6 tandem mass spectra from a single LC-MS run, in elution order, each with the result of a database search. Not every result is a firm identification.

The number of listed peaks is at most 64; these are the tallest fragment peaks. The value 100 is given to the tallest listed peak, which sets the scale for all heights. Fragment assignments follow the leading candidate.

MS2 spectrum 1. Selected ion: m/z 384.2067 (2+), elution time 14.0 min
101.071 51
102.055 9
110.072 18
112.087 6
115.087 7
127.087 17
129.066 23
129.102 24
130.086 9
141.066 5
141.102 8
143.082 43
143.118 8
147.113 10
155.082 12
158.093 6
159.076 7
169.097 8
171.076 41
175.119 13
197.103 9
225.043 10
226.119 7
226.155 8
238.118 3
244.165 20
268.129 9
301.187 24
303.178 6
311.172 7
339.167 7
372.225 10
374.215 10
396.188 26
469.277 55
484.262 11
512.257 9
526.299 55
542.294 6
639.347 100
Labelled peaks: 101.07 a2, 127.09 int(GP-CO), 129.07 b2, 129.10 y1-H2O, 130.09 y1-NH3, 141.10 int(PA-CO), 143.08 int(P(ox)G-CO), 147.11 y1, 155.08 int(GP), 169.10 int(PA), 171.08 int(P(ox)G), 226.12 int(GPA), 226.16 y2-H2O, 244.17 y2, 268.13 int(P(ox)GP), 301.19 y3, 339.17 int(AP(ox)GP), 372.23 y4, 396.19 b5, 469.28 y5, 526.30 y6, 639.35 y7
Assignment: GAP(ox)GPAGPK
P(correct): 0.70
Other candidates: other, 0.30

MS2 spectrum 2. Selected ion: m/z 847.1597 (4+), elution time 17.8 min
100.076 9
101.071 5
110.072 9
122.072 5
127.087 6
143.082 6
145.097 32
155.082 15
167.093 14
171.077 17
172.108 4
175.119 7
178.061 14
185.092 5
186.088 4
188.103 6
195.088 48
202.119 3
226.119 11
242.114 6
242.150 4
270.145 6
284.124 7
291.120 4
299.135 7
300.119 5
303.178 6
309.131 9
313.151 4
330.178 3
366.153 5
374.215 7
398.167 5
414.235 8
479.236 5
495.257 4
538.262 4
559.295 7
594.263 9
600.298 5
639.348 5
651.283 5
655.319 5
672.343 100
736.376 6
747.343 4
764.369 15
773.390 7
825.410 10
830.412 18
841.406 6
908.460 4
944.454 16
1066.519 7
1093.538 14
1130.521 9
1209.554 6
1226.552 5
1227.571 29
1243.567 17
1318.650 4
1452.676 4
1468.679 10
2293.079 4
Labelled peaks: none made
Assignment: unassigned

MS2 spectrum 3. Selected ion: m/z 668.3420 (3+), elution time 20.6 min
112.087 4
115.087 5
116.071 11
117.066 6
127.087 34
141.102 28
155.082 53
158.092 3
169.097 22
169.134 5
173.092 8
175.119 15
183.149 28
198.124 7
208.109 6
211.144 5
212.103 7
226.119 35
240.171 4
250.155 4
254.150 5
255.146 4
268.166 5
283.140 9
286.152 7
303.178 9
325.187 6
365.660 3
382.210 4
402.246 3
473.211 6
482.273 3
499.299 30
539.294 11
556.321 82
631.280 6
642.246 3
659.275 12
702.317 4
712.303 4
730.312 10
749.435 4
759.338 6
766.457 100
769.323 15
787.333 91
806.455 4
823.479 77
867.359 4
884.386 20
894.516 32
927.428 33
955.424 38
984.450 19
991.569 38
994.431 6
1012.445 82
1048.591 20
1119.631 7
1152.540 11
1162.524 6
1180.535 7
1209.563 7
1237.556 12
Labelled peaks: 112.09 imm R-NH3, 117.07 a1, 127.09 int(GP-CO), 141.10 int(PA-CO), 155.08 int(GP), 158.09 y1-NH3, 169.10 int(PA), 175.12 y1, 183.15 int(PI-CO), 211.14 int(PI), 226.12 int(AGP), 250.16 y5++, 254.15 int(GPV), 268.17 int(GPI), 283.14 int(GPAG), 286.15 y3-NH3, 303.18 y3, 325.19 int(GPIG), 365.66 b7++, 402.25 y4, 473.21 b4, 482.27 y5-NH3, 499.30 y5, 539.29 y6-NH3, 556.32 y6, 631.28 a6, 642.25 b6-NH3, 659.28 b6, 702.32 a7, 712.30 b7-H2O, 730.31 b7, 749.44 y8-NH3, 759.34 a8, 766.46 y8, 769.32 b8-H2O, 787.33 b8, 806.46 y9-NH3, 823.48 y9, 867.36 b9-NH3, 884.39 b9, 894.52 y10, 927.43 a10, 955.42 b10, 984.45 a11, 991.57 y11, 994.43 b11-H2O, 1012.45 b11, 1048.59 y12, 1119.63 y13, 1152.54 a13, 1162.52 b13-H2O, 1180.54 b13, 1209.56 a14, 1237.56 b14
Assignment: (cam)-SGDRGEAGPAGPAGPIGPVGAR
P(correct): 0.70
Other candidates: other, 0.30

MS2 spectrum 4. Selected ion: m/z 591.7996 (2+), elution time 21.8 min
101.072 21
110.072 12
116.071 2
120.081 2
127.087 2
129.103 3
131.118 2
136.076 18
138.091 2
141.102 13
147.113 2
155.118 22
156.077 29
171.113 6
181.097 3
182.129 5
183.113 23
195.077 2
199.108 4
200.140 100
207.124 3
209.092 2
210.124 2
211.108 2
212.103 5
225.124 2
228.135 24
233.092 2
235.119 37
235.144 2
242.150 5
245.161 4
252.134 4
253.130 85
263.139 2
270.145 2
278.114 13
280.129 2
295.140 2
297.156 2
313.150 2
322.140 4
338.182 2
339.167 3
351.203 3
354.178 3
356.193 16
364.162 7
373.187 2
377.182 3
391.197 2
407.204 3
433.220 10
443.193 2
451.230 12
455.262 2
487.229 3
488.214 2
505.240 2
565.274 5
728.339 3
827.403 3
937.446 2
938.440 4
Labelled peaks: 101.07 imm Q, 110.07 imm H, 136.08 imm Y, 156.08 y1, 171.11 int(PT-CO), 181.10 int(PT-H2O), 199.11 int(PT), 200.14 a2, 210.12 b2-H2O, 211.11 b2-NH3, 212.10 int(NP), 228.14 b2, 235.12 y2-H2O, 235.14 int(VY-CO), 242.15 int(IQ), 253.13 y2, 263.14 int(VY), 278.11 int(YN), 295.14 int(NPT-H2O), 313.15 int(NPT), 338.18 b3-H2O, 339.17 b3-NH3, 354.18 y3, 356.19 b3, 377.18 int(VYN), 391.20 int(QVY), 433.22 y4-H2O, 451.23 y4, 455.26 b4, 505.24 int(QVYN), 565.27 y5, 728.34 y6, 827.40 y7, 937.45 y8-H2O, 938.44 y8-NH3
Assignment: NIQVYNPTPH
P(correct): 0.99
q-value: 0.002; Source protein: Collagen alpha-1(XII) chain (COL12A1, A0A3Q2HPX3); Specificity: one end was not made by the enzyme

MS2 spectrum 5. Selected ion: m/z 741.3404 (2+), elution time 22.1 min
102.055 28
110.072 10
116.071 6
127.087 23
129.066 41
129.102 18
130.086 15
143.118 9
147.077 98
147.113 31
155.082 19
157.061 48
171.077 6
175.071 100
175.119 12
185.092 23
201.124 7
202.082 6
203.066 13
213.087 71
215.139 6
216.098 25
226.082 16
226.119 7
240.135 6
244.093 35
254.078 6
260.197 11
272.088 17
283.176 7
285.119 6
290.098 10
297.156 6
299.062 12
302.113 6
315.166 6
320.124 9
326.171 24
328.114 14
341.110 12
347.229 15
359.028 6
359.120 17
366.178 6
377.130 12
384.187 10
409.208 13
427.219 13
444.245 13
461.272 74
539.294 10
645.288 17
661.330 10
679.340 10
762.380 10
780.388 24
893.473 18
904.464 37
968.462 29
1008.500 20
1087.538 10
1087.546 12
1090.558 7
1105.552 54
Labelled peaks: 129.10 y1-H2O, 130.09 y1-NH3, 147.08 a2, 147.11 y1, 157.06 b2-H2O, 175.07 b2, 185.09 int(DP-CO), 201.12 int(SL), 202.08 int(NS), 203.07 int(SD), 213.09 int(DP), 215.14 int(LT), 244.09 b3-H2O, 260.20 y2, 272.09 int(SSD-H2O), 290.10 int(SSD), 297.16 int(NSL-H2O), 302.11 int(TW(diox)-H2O), 315.17 int(NSL), 320.12 int(TW(diox)), 326.17 int(PDL), 328.11 int(DPD), 347.23 y3, 359.12 b4-H2O, 377.13 b4, 427.22 int(PDLT), 444.25 y4-NH3, 461.27 y4, 645.29 int(PDLTW(diox)), 661.33 y5-H2O, 679.34 y5, 762.38 y6-H2O, 780.39 y6, 893.47 y7, 1008.50 y8, 1087.55 y9-H2O, 1105.55 y9
Assignment: SSSDPDLTW(diox)NSLK
P(correct): 0.90
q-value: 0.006

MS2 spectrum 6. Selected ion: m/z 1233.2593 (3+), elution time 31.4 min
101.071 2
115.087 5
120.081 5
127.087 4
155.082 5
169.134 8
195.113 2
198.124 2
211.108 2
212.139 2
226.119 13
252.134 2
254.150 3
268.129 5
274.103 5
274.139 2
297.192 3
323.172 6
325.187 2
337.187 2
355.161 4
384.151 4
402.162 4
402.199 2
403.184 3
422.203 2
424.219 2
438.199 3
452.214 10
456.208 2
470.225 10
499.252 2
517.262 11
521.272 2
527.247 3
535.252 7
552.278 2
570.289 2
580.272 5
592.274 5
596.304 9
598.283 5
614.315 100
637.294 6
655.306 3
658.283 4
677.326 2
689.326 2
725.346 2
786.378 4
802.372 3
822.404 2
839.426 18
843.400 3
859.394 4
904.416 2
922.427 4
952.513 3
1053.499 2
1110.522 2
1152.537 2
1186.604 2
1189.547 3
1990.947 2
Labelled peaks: 101.07 imm Q, 120.08 imm F, 127.09 int(GP-CO), 155.08 int(GP), 195.11 int(PP), 198.12 int(PQ-CO), 211.11 int(PP(ox)), 226.12 int(PQ), 252.13 int(GPP), 254.15 int(GPV), 268.13 int(GPP(ox)), 274.10 b3, 323.17 int(PQP), 325.19 int(AGPV), 384.15 b5-H2O, 402.16 b5, 422.20 int(P(ox)GPPG), 438.20 int(P(ox)GPP(ox)G), 499.25 y4-H2O, 517.26 y4, 521.27 int(PVGPP(ox)G), 535.25 int(PP(ox)GPP(ox)G), 570.29 a7, 580.27 b7-H2O, 596.30 y5-H2O, 598.28 b7, 614.32 y5, 637.29 b8-H2O, 655.31 b8, 725.35 y6-NH3, 822.40 y7-NH3, 839.43 y7, 904.42 b11-H2O, 922.43 b11, 952.51 y8, 1186.60 y10, 1189.55 b14, 1990.95 y18
Assignment: TGDAGPVGPP(ox)GPP(ox)GPP(ox)GPPGPPSGGFDFSFLPQPP(ox)QEK
P(correct): 0.20
Other candidates: TGDAGPVGPP(ox)GPP(ox)GPPGPP(ox)GPPSGGFDFSFLPQPP(ox)QEK, 0.20; other, 0.60

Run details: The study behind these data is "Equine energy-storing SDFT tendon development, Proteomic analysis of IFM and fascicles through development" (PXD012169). Taxon: Equus caballus. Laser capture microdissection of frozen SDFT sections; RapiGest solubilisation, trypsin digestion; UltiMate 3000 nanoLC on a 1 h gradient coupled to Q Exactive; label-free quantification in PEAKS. Sample details: material: superficial digital flexor tendon fascicles; time: foetus (6-9 months gestation). Digest: trypsin. Note that the instrument was Q Exactive.